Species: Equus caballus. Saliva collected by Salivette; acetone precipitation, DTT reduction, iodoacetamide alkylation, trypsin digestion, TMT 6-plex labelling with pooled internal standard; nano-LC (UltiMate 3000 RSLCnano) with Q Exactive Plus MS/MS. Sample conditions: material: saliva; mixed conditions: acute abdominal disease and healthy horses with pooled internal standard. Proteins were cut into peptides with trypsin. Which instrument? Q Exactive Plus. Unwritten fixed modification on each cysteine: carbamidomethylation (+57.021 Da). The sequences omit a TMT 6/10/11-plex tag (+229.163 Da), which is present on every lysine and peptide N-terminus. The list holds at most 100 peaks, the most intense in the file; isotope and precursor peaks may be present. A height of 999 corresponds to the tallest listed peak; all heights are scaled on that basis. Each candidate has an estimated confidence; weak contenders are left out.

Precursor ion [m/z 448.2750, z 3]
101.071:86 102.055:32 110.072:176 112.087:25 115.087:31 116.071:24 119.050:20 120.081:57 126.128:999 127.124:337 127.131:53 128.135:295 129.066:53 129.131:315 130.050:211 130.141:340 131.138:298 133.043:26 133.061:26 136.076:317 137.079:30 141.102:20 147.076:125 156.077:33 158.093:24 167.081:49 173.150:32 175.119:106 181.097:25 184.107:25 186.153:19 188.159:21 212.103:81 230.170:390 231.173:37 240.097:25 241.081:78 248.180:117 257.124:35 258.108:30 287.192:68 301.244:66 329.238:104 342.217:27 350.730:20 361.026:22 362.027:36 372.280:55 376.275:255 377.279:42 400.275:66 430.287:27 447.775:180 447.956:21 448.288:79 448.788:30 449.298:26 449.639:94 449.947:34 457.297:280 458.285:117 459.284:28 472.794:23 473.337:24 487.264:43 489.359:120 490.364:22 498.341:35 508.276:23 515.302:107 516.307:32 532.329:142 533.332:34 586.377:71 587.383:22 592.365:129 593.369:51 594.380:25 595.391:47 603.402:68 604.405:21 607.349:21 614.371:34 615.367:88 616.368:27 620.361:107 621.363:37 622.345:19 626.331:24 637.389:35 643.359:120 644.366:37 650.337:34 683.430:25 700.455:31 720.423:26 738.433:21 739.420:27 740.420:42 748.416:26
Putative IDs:
- VEGQPNLK (secure)
Calculated monoisotopic mass: 1341.8022 Da
Precursor error: +0.7 ppm
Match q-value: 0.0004
Peaks accounted for: y1 +K at 376.275, y2 +L at 489.359, y3 +N at 603.402, y4 +P at 700.455, y4 2+ at 350.730, b1 +V at 329.238, b2 +E at 458.285, b3 +G at 515.302, b4 +Q at 643.359, b5 +P at 740.420, y3-NH3 at 586.377, y4-NH3 at 683.430, y4-NH3 2+ at 342.217, b4-NH3 at 626.331, a1 at 301.244, a2 at 430.287, a4 at 615.367, imm(Q) at 101.071, imm(E) at 102.055, cleaved tag at 230.170, reporter ion at 126.128, reporter ion at 127.124, reporter ion at 127.131, reporter ion at 128.135, reporter ion at 129.131, reporter ion at 130.141, reporter ion at 131.138, cleaved tag 13C at 231.173, y1 13C at 377.279, y2 13C at 490.364, b3 13C at 516.307, y3-NH3 13C at 587.383, y3 13C at 604.405, a4 13C at 616.368, b4 13C at 644.366